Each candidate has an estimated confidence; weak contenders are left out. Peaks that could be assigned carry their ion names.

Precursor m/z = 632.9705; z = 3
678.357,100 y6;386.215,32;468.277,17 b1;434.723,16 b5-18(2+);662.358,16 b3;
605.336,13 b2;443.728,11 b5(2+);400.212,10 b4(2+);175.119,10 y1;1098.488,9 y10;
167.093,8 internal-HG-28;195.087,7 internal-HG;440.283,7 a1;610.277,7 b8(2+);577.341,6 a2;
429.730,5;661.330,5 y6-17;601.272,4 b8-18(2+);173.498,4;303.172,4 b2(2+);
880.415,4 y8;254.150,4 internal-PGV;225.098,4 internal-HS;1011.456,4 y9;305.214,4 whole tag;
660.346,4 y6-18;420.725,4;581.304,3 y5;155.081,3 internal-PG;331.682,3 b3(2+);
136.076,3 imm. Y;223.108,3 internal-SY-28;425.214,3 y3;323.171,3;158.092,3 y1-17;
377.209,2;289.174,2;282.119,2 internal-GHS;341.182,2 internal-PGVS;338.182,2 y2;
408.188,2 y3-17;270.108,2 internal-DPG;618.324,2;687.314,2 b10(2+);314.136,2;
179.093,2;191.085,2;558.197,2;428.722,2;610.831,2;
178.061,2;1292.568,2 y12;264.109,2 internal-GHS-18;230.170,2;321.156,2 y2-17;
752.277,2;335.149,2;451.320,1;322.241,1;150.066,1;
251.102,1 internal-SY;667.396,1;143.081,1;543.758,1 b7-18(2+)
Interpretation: (tmtpro)-YHGHSMSDPGVSYR
Certainty: very strong
PTMs: a TMTpro tag on the N-terminus; Bond coverage: 12 of 13; Precursor neutral mass: 1895.890 Da; Order not shown by the fragments: S7-D8

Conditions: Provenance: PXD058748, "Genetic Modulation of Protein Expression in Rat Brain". Sample origin: Rattus norvegicus. Conditions of this sample: material: whole brain. The peptides result from digestion with trypsin. Instrument: Orbitrap Fusion, HCD.